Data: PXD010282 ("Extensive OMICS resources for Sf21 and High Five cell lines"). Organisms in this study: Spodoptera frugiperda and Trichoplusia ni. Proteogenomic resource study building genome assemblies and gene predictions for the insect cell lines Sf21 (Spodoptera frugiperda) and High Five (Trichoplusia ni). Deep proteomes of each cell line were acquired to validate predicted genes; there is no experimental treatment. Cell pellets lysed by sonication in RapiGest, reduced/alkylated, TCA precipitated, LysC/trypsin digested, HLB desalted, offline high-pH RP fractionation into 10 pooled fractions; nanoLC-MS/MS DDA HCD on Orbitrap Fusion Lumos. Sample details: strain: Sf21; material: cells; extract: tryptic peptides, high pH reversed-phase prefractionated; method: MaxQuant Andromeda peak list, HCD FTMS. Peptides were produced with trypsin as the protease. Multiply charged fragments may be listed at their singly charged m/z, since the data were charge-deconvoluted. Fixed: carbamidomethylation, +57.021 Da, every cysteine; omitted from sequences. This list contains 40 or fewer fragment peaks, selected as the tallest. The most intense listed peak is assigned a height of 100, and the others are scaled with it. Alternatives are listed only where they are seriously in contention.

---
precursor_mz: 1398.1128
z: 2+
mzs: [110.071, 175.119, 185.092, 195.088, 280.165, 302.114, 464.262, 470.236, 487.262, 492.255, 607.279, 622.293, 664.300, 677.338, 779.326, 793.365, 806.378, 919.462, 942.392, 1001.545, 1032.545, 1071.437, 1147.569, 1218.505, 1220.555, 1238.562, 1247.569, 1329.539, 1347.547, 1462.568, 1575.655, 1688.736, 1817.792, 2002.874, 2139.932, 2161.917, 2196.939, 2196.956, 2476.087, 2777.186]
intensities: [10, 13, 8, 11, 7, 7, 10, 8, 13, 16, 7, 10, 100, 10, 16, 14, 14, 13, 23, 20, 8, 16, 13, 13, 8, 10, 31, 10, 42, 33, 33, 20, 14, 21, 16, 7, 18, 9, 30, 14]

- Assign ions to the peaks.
  175.12 is y1, 607.28 is y6, 664.30 is y7, 779.33 is y8, 942.39 is y9, 1071.44 is y10, 1218.51 is y11, 1347.55 is y12, 1462.57 is y13, 1575.66 is y14, 1688.74 is y15, 1817.79 is y16, 2002.87 is y18, 2139.93 is y19, 2196.94 is y20, 1247.57 is y23++, 302.11 is b2, 793.37 is b7, 1220.56 is b11, 1329.54 is y12-H2O, 2476.09 is y23-H2O, 1238.56 is y23-H2O++, 185.09 is internal PS, 195.09 is internal GH, 492.26 is internal PSIGH, 110.07 is Imm-H

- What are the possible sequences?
  WDPSIGHGQEIIDEFEYDGGNSSSR
Probability correct: 0.99

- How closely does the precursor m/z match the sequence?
  Theoretical m/z = 1398.1126, thus error = +0.1 ppm.

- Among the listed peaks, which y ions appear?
  y1, y6, y7, y8, y9, y10, y11, y12, y13, y14, y15, y16, y18, y19, y20 and y23.

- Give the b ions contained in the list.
  b2, b7 and b11.